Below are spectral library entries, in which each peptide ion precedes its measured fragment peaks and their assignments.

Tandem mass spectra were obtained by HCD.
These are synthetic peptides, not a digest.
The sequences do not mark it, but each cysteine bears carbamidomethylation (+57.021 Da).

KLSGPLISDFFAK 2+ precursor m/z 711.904
120.081, 29 Imm-F
129.102, 100 y1-H2O
130.086, 10 y1-NH3
147.113, 21 y1
171.113, 5
183.149, 2 internal-PL-CO
197.165, 12
200.140, 5 y2-H2O
201.123, 3 y2-NH3
211.143, 3 internal-PL
214.191, 3 a2
218.150, 28 y2
224.176, 9 b2-H2O
225.159, 5 b2-NH3
233.165, 5
242.113, 3 internal-SGP
242.186, 16 b2
268.166, 2 internal-GPL
293.196, 3
295.145, 2 internal-FF
312.192, 2 b3-NH3
327.203, 4
329.218, 8 b3
337.187, 3
350.135, 3 internal-SDF
355.196, 8 internal-LSGP
358.245, 3 a4
365.219, 12 y3
386.240, 5 b4
440.286, 4
450.271, 4
468.281, 9
497.202, 2 internal-SDFF
512.287, 25 y4
519.286, 5 y9^2+
526.287, 3 internal-PLISD
568.241, 3
568.385, 2 a6
596.379, 5 b6
627.313, 7 y5
670.339, 2
681.464, 3 a7
694.394, 2
702.899, 8 prec-H2O^2+
703.395, 13 prec-NH3^2+
709.462, 9 b7
714.346, 29 y6
799.396, 2
817.410, 3
827.430, 12 y7
893.509, 2 b9-H2O
911.520, 17 b9
940.512, 4 y8
964.475, 3
1035.506, 2
1037.566, 16 y9
1058.588, 13 b10
1094.588, 16 y10
1161.547, 3
1163.612, 4 y11-H2O
1181.620, 53 y11
1205.661, 6 b11
1276.695, 6 b12
1294.704, 16 y12
Estimated confidence: 99%

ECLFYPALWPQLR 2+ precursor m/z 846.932
120.081, 3 Imm-F
129.066, 3
136.076, 2 Imm-Y
147.077, 3
169.097, 2 internal-PA
175.119, 3 y1
199.072, 3
226.118, 1 internal-PQ
233.165, 2 internal-LF-CO
244.075, 2
246.126, 2 internal-CL-CO
261.160, 3 internal-LF
262.086, 2 a2
266.150, 2
272.070, 13 b2-H2O
273.054, 1
274.122, 4 internal-CL
282.181, 3 internal-PAL
283.144, 2 internal-FY-CO
290.080, 21 b2
293.114, 1
294.145, 5
311.140, 2 internal-FY
312.155, 10
339.203, 1 internal-PQL
357.159, 6
358.177, 2
385.154, 25 b3-H2O
403.164, 21 b3
408.123, 2
421.190, 5 internal-CLF
430.197, 1
440.184, 1
440.263, 1
453.144, 3
468.258, 2 internal-PALW
490.787, 2 y8^2+
496.288, 6 y4-NH3
504.226, 1
513.314, 23 y4
521.205, 3
522.239, 4 a4
532.222, 5 b4-H2O
550.232, 5 b4
566.232, 1
572.319, 1 y9^2+
668.277, 1
682.366, 1 y5-NH3
685.307, 2
699.393, 13 y5
713.294, 1 b5
812.477, 5 y6
883.516, 5 y7
963.537, 2 y8-NH3
980.567, 100 y8
1143.631, 25 y9
1290.699, 14 y10
1403.782, 5 y11
Estimated confidence: 99%

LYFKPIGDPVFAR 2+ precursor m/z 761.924
120.081, 9 Imm-F
129.102, 46
129.113, 2 Imm-R
130.086, 2
136.076, 9 Imm-Y
147.113, 5
175.119, 8 y1
183.149, 2 internal-PI-CO
189.127, 2
201.123, 2
205.123, 2
211.145, 2 internal-PI
214.084, 2
215.139, 2
217.082, 2
217.132, 2
218.149, 2
219.111, 2 internal-FA
226.157, 2 internal-KP
231.149, 2
233.165, 2
242.150, 2
243.135, 2
249.159, 21 a2
268.164, 2 internal-PIG
276.171, 35 internal-FK
277.154, 36 b2
283.143, 2 internal-YF-CO
285.120, 3
288.120, 3
290.080, 2
303.131, 3
311.139, 2 internal-YF
362.175, 2
374.203, 2
383.193, 3 internal-PIGD
424.224, 5 b3
426.198, 2
486.270, 10 y9^2+
511.291, 2
548.245, 2
550.318, 9 y10^2+
554.766, 2
570.269, 2
572.318, 2 y5-NH3
589.346, 67 y5
617.785, 2
626.294, 16
649.367, 2 b5
744.369, 3 y7-NH3
779.354, 2
797.393, 2
850.392, 3
868.432, 2
874.478, 4 y8
910.423, 2
934.496, 2 b8
954.516, 4 y9-NH3
971.531, 100 y9
1018.513, 2
1099.628, 7 y10
1246.690, 4 y11
1269.601, 3
1270.564, 2
Estimated confidence: 99%

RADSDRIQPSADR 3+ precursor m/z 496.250
112.087, 12 Imm-R-NH3
115.087, 7
116.071, 7
140.082, 4
141.103, 4
157.109, 6 y1-H2O
158.092, 11 y1-NH3
175.119, 100 y1
183.124, 5
255.109, 5
271.188, 5
273.139, 4 y5^2+
326.146, 5 b3-NH3
328.162, 4 y6-H2O^2+
337.171, 4 y6^2+
342.656, 7 b6-NH3^2+
343.173, 28 b3
351.170, 19 b6^2+
361.183, 5 y3
371.157, 9 internal-PSAD
407.712, 4 b7^2+
430.204, 7 b4
448.215, 13 y4
457.743, 8
463.234, 7
471.753, 40
476.571, 5
485.236, 4
486.248, 4
490.247, 6 prec-H2O^3+
490.575, 58 prec-NH3^3+
527.253, 4 y5-H2O
528.196, 8
545.270, 69 y5
549.786, 6
554.778, 4 b10-H2O^2+
562.258, 7
563.783, 12 b10^2+
572.789, 38 y10^2+
576.791, 4
585.305, 13
599.303, 11 b11^2+
607.814, 4
608.315, 5
612.310, 6
620.824, 14
630.302, 12 y11^2+
648.302, 19 b12-NH3^2+
656.303, 24 y6-NH3
656.816, 76 b12^2+
659.310, 5
665.331, 4
665.821, 37 y12^2+
667.277, 6
670.811, 4
673.325, 9 y6
684.306, 32 b6-NH3
714.347, 11
768.399, 6 y7-H2O
769.395, 11
786.410, 13 y7
797.391, 14 b7-NH3
925.450, 7 b8-NH3
970.456, 5
Estimated confidence: 99%

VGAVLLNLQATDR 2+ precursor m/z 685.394
143.118, 7 internal-AV-CO
157.097, 23 b2
171.113, 4 internal-AV
175.119, 21 y1
183.113, 11
185.165, 6 internal-VL-CO
199.181, 3 internal-LL-CO
200.139, 4 a3
213.160, 8 internal-VL
227.175, 4 internal-LL
228.134, 100 b3
239.175, 2
242.150, 2 internal-LQ
270.181, 3
282.182, 4
284.197, 5 internal-AVL
290.146, 4 y2
296.197, 8
299.208, 43 a4
313.223, 10
326.244, 2 internal-VLL
327.203, 26 b4
341.218, 45 internal-LLN
355.234, 3
367.270, 2
391.194, 9 y3
395.265, 15
407.157, 1
409.281, 2
412.292, 14 a5
426.308, 6
438.235, 3
440.287, 19 b5
454.302, 15 internal-LLNL
455.312, 3
462.231, 23 y4
508.350, 5
509.301, 2
525.377, 4 a6
537.303, 4
551.319, 3
553.372, 5 b6
568.348, 2
572.273, 3
573.263, 6 y5-NH3
590.289, 33 y5
622.391, 3
650.388, 4 b7-NH3
667.418, 2 b7
703.374, 31 y6
780.496, 2 b8
800.391, 6 y7-NH3
817.417, 91 y7
828.383, 2
913.477, 5 y8-NH3
930.501, 96 y8
941.469, 4
1026.561, 4 y9-NH3
1027.551, 2
1043.585, 81 y9
1054.555, 2
1142.653, 10 y10
1213.693, 2 y11
1270.712, 5 y12
Estimated confidence: 99%

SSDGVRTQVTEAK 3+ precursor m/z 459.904
102.055, 18 Imm-E
110.071, 5
129.066, 21
129.102, 36 y1-H2O
130.086, 16 y1-NH3
147.077, 58 a2
147.113, 29 y1
155.082, 4
157.061, 14 b2-H2O
175.071, 33 b2
200.140, 9 y2-H2O
201.123, 4 y2-NH3
203.067, 4 internal-SD
218.150, 52 y2
231.098, 4 internal-TE
231.124, 4
262.139, 4
272.088, 10 b3-H2O
329.182, 9 y3-H2O
347.193, 8 y3
349.212, 7
351.203, 4
387.732, 3
420.223, 5
448.240, 14 y4
450.272, 5
453.575, 6
453.904, 6 prec-H2O^3+
466.760, 8 y8^2+
467.268, 4
484.750, 3
516.293, 6 y9^2+
535.799, 3 y10-H2O^2+
536.298, 5 y10-NH3^2+
544.807, 100 y10^2+
547.310, 6 y5
549.299, 3
575.267, 7
593.316, 7 y11-H2O^2+
593.809, 6 y11-NH3^2+
602.320, 100 y11^2+
607.307, 3
613.375, 3
615.811, 3
636.831, 13 y12-H2O^2+
641.371, 4
645.836, 42 y12^2+
650.829, 6
657.334, 4
658.337, 5 y6-NH3
662.301, 5
728.406, 3
756.402, 9
776.418, 4 y7
843.445, 6
857.451, 4
871.461, 16
942.496, 7
958.487, 5
986.488, 22
1029.535, 4
1057.527, 12
1073.524, 8
1144.558, 4
Estimated confidence: 99%